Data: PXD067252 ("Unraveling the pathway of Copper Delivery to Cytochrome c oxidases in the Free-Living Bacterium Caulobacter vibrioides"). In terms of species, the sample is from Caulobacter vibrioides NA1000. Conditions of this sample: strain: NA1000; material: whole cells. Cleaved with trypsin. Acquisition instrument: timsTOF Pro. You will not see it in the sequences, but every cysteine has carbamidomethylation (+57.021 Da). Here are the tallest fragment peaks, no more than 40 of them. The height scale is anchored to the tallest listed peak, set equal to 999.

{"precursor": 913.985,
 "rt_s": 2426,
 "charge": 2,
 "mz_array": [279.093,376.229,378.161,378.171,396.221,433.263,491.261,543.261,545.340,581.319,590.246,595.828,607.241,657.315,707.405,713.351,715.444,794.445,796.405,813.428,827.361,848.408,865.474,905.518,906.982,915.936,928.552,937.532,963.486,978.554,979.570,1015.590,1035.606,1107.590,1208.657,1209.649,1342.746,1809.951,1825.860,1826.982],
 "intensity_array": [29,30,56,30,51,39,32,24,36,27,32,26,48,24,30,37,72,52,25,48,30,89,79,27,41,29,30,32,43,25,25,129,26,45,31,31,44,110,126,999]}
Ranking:
#1 YDVIQTELASGIQVYK (very likely)
Modified residues: none; Formula: C83H131N19O27; Intensity explained: 14%; Bond coverage: 8 of 15; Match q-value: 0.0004; From protein: TonB-dependent receptor (CCNA_00573, A0A0H3C423); Location: 171-186; Order not fixed by the main ion series: Y1-D2, I4-Q5, G11-K16
Peaks accounted for:
865.474: y8
378.161: b3
794.445: y7
1107.590: y10
1208.657: y11
707.405: y6
279.093: b2
595.828: y11-H2O++
978.554: y9